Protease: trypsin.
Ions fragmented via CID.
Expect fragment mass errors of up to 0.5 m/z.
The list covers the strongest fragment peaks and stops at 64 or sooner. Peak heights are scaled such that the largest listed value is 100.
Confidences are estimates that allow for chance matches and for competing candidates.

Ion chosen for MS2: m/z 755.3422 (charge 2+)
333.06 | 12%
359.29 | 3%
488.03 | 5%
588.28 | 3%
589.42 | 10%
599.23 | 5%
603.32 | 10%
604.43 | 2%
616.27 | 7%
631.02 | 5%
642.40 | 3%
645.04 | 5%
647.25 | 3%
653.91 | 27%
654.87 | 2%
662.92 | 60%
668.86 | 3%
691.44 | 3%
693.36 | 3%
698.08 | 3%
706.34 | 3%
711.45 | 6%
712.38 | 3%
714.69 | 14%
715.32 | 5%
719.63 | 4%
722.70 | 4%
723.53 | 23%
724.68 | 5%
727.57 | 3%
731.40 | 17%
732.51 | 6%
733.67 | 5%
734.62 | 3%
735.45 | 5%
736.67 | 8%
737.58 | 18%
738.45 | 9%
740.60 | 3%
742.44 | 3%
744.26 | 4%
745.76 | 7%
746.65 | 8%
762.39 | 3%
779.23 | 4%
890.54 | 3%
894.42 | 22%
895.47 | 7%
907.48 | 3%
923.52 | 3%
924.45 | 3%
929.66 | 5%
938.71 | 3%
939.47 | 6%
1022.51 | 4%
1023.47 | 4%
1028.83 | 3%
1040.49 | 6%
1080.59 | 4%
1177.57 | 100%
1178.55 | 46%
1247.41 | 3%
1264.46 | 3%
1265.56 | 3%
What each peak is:
b3 333.06
y3 359.29
a5 588.28
y9 2+ 589.42
b5-NH3 599.23
y5 603.32
y5 M+1 604.43
b5 616.27
y10-H2O 2+ 653.91
y10 2+ 662.92
y6 731.40
y6 M+1 732.51
prec-H2O 2+ 746.65
b6-NH3 762.39
b6 779.23
y7 894.42
y7 M+1 895.47
b7 907.48
b8 1022.51
b8 M+1 1023.47
y8 1080.59
y9 1177.57
y9 M+1 1178.55
b10 1264.46
b10 M+1 1265.56
Putative IDs:
1. ANM[+15.9949]PWYQDEIAR, 99%
Mods: oxidation on M3 | Chemical formula: C66H96N18O21S | Calculated monoisotopic mass: 1508.6718 Da | Species: Butyrivibrio fibrisolvens | Observed mass: 1508.670 Da